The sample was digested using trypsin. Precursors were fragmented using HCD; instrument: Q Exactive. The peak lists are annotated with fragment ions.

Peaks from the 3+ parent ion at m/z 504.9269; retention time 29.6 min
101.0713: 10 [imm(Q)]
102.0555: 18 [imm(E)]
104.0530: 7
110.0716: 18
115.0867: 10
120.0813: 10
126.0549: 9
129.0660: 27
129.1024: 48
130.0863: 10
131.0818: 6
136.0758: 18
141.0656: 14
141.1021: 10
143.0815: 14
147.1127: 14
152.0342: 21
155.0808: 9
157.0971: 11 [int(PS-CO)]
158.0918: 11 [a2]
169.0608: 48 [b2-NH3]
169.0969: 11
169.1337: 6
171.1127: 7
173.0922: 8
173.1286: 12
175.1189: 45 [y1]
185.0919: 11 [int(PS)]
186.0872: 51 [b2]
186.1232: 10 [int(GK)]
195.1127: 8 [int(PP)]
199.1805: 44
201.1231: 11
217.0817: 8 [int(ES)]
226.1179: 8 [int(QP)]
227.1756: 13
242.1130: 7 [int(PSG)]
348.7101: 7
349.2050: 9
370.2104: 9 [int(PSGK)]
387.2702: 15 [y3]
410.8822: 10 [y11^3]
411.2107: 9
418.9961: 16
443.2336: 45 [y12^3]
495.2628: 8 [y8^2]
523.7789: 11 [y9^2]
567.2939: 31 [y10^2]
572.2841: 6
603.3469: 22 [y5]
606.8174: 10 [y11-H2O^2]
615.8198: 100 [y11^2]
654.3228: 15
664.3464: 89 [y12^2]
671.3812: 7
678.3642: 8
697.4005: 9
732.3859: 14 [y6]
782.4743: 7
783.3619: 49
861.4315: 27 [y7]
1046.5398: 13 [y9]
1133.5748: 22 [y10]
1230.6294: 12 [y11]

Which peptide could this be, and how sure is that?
{"GQPPSGKEESELVR": "99%"}